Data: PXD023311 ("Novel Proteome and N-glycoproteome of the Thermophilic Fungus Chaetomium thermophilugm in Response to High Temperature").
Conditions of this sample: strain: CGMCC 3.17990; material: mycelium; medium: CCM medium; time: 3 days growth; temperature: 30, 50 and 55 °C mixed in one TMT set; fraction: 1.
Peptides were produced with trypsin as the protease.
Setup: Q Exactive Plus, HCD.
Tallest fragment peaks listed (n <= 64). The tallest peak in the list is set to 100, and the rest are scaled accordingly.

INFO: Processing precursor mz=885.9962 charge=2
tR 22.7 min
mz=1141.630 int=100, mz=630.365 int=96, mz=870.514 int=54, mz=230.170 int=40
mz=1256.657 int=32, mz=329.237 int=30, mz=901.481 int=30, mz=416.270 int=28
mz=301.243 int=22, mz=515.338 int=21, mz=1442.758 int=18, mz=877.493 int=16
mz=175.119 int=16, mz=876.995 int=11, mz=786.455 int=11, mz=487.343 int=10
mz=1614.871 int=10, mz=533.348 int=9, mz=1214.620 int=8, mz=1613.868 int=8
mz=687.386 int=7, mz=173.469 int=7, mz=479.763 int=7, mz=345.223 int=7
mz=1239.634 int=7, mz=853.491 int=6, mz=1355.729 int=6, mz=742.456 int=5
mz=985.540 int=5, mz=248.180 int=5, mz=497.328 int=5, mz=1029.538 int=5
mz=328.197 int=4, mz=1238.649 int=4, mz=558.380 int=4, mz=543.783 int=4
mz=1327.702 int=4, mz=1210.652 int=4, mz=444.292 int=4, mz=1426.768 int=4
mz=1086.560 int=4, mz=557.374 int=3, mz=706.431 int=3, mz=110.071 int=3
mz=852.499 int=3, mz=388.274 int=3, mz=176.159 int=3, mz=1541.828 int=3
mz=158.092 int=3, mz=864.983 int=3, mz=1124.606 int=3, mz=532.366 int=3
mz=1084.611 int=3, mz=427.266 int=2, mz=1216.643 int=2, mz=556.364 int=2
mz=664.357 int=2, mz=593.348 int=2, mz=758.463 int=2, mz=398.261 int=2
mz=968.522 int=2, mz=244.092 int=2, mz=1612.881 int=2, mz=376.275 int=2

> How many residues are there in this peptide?
It has 15 residues.

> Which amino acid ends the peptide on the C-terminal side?
R (arginine).

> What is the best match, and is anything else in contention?
1) (tmt)-VSVN(deam)GVDQGQLVGIR | confident

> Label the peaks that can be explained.
175.119 -> y1, 345.223 -> y3, 444.292 -> y4, 557.374 -> y5, 742.456 -> y7, 870.514 -> y8, 985.540 -> y9, 1084.611 -> y10, 1141.630 -> y11, 1256.657 -> y12, 1355.729 -> y13, 1442.758 -> y14, 329.237 -> b1, 416.270 -> b2, 515.338 -> b3, 630.365 -> b4, 687.386 -> b5, 786.455 -> b6, 901.481 -> b7, 1029.538 -> b8, 1086.560 -> b9, 1214.620 -> b10, 1327.702 -> b11, 1426.768 -> b12, 158.092 -> y1-NH3, 328.197 -> y3-NH3, 427.266 -> y4-NH3, 853.491 -> y8-NH3, 968.522 -> y9-NH3, 1124.606 -> y11-NH3, 1238.649 -> y12-H2O, 1239.634 -> y12-NH3, 398.261 -> b2-H2O, 497.328 -> b3-H2O, 301.243 -> a1, 388.274 -> a2, 487.343 -> a3, 758.463 -> a6, 876.995 -> precursor-H2O^2+, 244.092 -> internal-DQ, 230.170 -> tag ion, 877.493 -> precursor-H2O^2+ isotope

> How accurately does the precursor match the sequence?
Error in ppm: -3.4 (calculated m/z 885.9992).

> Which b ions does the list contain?
b1, b2, b3, b4, b5, b6, b7, b8, b9, b10, b11 and b12.